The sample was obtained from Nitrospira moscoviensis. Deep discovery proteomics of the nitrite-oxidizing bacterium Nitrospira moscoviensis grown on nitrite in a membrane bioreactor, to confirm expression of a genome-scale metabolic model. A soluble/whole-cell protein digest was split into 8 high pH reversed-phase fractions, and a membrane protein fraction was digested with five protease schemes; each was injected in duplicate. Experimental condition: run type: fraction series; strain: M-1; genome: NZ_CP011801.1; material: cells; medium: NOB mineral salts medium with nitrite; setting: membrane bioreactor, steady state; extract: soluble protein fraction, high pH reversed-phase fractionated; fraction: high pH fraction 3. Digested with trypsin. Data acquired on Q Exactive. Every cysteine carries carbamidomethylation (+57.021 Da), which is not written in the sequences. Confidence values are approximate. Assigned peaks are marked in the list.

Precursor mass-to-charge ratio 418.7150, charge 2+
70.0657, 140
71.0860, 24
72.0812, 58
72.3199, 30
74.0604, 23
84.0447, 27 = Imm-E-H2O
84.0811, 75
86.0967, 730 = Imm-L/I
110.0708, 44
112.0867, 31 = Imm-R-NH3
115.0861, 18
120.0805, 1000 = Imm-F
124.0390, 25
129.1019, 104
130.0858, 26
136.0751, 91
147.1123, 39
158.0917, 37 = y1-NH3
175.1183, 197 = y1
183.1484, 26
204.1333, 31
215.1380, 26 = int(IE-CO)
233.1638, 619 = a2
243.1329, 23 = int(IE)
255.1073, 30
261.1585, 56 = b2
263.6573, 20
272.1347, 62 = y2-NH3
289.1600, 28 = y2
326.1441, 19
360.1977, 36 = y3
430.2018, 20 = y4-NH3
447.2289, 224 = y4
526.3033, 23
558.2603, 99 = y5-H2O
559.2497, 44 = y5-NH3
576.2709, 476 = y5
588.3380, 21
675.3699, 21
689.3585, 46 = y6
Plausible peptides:
1) FIESANR	very high, 99%
Modified residues: none | Molecular formula: C36H57N11O12 | Matched intensity: 81% | Cleavages seen: 6 of 6 | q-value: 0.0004 | Species: Nitrospira moscoviensis | Observed mass: 835.415 Da